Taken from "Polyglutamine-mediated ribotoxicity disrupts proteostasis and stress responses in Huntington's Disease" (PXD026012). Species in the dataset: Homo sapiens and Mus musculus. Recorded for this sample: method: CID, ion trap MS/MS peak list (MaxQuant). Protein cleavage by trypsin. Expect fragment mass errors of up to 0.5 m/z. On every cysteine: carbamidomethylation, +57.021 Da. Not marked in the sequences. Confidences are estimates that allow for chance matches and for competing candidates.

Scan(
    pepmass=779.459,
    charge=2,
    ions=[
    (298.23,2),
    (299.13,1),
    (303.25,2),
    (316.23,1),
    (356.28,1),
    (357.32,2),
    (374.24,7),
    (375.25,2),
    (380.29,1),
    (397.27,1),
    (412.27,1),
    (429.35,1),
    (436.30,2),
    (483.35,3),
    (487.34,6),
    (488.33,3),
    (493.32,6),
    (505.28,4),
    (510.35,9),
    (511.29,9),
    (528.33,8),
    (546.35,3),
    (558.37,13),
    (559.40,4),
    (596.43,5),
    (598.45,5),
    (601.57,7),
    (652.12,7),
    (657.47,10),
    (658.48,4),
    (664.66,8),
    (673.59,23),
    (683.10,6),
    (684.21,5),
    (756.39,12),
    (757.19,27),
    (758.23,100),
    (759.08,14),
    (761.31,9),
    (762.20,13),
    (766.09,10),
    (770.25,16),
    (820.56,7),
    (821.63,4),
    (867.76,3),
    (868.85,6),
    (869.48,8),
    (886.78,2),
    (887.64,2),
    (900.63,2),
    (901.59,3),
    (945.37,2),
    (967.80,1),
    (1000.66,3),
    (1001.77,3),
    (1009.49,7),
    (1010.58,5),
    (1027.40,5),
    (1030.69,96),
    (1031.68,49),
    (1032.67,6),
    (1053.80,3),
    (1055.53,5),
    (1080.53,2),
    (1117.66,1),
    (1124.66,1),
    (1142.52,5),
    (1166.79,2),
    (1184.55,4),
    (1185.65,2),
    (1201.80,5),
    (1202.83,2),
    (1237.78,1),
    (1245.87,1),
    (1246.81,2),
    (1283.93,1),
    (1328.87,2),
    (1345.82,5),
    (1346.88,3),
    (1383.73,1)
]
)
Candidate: IVGSK[Carbamyl]PLYVALAQR (prob. 0.90)
PTMs: carbamylation on K5; Formula: C71H120N20O19; Calculated mass: 1556.9039 Da; Intensity explained: 47%; Bond coverage: 9 of 13; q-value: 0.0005; Measured neutral mass: 1556.903 Da
Ion assignments:
303.25,y(2)
374.24,y(3)
375.25,y(3) iso1
487.34,y(4)
488.33,y(4) iso1
510.35,b(5)-H2O
528.33,b(5)
558.37,y(5)
559.40,y(5) iso1
601.57,y(10)++
657.47,y(6)
658.48,y(6) iso1
664.66,y(12)-H2O++
673.59,y(12)++
770.25,precursor-H2O++
820.56,y(7)
821.63,y(7) iso1
901.59,b(8)
1000.66,b(9)
1030.69,y(9)
1031.68,y(9) iso1
1201.80,y(10)
1202.83,y(10) iso1
1237.78,b(12)-H2O
1345.82,y(12)
1346.88,y(12) iso1